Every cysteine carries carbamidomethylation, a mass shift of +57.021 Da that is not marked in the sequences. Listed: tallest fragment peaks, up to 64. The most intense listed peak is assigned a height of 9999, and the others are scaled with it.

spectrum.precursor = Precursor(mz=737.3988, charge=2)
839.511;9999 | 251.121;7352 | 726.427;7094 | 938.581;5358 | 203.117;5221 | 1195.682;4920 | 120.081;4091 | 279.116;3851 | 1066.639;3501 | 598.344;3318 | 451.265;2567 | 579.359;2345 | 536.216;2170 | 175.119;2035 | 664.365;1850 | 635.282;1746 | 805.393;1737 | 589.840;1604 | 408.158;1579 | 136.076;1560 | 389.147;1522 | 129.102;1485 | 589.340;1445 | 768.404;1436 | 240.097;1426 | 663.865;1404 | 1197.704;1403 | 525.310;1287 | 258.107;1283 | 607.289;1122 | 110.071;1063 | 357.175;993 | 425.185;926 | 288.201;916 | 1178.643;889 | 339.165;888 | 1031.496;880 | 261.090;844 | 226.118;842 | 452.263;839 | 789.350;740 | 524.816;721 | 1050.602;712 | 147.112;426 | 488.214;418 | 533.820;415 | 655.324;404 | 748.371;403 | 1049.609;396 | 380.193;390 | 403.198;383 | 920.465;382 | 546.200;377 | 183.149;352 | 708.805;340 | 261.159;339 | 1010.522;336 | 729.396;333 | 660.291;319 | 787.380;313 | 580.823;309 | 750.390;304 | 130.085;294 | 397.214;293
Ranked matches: {"FMEQVIFKYLR": 0.99}
Mods: none; Precursor error: -1.3 ppm; Intensity explained: 77%; Cleavages seen: 10 of 10; Protein: Actin-related protein 3 (ACTR3, P61158)
Interpreted peaks:
y1	175.119
y2	288.201
y3	451.265
y4	579.359
y5	726.427
y6	839.511
y7	938.581
y8	1066.639
y8^2+	533.820
y9	1195.682
y9^2+	598.344
y10^2+	663.865
b2	279.116
b3	408.158
b4	536.216
b5	635.282
b6	748.371
y8-NH3	1049.609
y8-NH3^2+	525.310
y9-H2O^2+	589.340
a2	251.121
a5	607.289
EQ-H2O internal	240.097
EQ internal	258.107
ME internal	261.090
IF internal	261.159
EQV-H2O internal	339.165
EQV internal	357.175
MEQ internal	389.147
MEQV internal	488.214
imm. F	120.081
imm. Y	136.076
y9-H2O^2+ isotope	589.840
y10^2+ isotope	664.365

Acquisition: Species of origin: Homo sapiens. Peptides were generated by digestion with trypsin. The fragmentation method was HCD.